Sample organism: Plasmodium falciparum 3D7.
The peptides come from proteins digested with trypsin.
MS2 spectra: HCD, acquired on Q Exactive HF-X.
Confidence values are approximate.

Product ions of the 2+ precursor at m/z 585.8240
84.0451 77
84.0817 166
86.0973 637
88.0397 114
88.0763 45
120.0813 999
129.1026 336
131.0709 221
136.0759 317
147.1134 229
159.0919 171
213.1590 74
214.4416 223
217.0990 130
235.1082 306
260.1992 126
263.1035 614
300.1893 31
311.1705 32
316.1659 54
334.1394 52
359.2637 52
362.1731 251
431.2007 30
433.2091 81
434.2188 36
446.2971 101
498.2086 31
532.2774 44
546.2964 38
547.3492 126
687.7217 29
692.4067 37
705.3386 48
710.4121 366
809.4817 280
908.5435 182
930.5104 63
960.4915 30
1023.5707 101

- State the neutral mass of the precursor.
  The value is 1169.633 Da, the product of (m/z − 1.00728) and 2.

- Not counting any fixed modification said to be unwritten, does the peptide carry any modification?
  No modification to report.

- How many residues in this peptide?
  Length: 10 residues.

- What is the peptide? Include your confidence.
  FDVVYTSVLK
ID confidence: 0.99

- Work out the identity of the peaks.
  147.1134 y1
260.1992 y2
359.2637 y3
446.2971 y4
547.3492 y5
710.4121 y6
809.4817 y7
908.5435 y8
1023.5707 y9
263.1035 b2
362.1731 b3
129.1026 y1-18
692.4067 y6-18
235.1082 a2
213.1590 internal VL
84.0817 imm(K-17)
86.0973 imm(L/I)
88.0397 imm(D)
120.0813 imm(F)
136.0759 imm(Y)

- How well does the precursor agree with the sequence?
  Using the theoretical m/z of 585.8239, one obtains an error of +0.2 ppm.

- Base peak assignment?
  The identity of the m/z 120.0813 peak is imm(F): the immonium ion of phenylalanine.